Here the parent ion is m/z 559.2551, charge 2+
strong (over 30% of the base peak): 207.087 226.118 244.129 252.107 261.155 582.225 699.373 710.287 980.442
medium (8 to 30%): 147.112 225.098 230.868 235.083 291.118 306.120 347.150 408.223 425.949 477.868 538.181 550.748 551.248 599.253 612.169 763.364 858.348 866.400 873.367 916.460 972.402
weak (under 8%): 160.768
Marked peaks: 147.112 -> y1; 225.098 -> b4-H2O^2; 235.083 -> b2-NH3; 244.129 -> y2-NH3; 252.107 -> b2; 261.155 -> y2; 408.223 -> y3; 582.225 -> b5; 710.287 -> b6; 866.400 -> y7; 980.442 -> y8
Top hit: HNTNDQFNK
Confidence in the match: 99%
Theoretical neutral mass: 1116.4948 Da; Precursor error: +0.7 ppm; Matched intensity: 55%; Bonds covered: 6 of 8; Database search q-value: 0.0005

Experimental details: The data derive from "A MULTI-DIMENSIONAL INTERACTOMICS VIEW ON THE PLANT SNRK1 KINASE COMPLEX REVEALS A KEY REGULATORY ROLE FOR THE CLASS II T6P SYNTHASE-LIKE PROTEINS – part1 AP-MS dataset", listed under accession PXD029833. Organism: Arabidopsis thaliana. enzyme=trypsin.